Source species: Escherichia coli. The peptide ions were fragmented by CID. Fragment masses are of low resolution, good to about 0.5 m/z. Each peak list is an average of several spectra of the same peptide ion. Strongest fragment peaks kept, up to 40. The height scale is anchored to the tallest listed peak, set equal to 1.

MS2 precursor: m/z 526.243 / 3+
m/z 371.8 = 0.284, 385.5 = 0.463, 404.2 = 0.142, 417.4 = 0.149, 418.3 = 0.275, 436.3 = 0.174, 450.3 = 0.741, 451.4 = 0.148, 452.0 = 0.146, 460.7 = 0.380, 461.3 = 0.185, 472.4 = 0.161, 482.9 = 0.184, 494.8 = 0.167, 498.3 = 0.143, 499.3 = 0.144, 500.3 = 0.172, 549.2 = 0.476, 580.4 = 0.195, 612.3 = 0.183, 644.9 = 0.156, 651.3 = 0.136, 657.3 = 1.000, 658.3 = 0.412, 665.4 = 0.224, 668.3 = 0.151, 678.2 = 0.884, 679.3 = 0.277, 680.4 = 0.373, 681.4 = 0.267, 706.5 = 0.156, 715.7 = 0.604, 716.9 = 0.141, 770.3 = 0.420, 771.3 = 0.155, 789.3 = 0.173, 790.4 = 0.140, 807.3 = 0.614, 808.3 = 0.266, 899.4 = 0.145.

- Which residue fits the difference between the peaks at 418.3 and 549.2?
  The spacing of 130.9 matches methionine (M), whose residue mass is 131.0.

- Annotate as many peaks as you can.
  385.5 b(6)^2
404.2 y(7)^2
418.3 y(4)
450.3 b(7)^2
460.7 y(8)^2
549.2 y(5)
580.4 b(9)^2
644.9 b(10)^2
657.3 b(5)
658.3 b(5) M+1
678.2 y(6)
679.3 y(6) M+1
680.4 b(11)^2
715.7 b(12)^2
770.3 b(6)
771.3 b(6) M+1
789.3 y(7)-H2O
807.3 y(7)
808.3 y(7) M+1
899.4 b(7)

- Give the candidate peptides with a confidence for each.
  C[Carbamidomethyl]HPYVLEEMEAAK
Match confidence: 99%

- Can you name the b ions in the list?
  b5, b6, b7, b9, b10, b11 and b12.

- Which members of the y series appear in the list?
  y4, y5, y6, y7 and y8.

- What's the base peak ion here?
  Ion: b(5). m/z: 657.3. Corresponds to the first 5 residues (CHPYV), charge 1+.

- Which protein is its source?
  Acyl-coenzyme A dehydrogenase (fadE, Q47146), residues 516 to 528.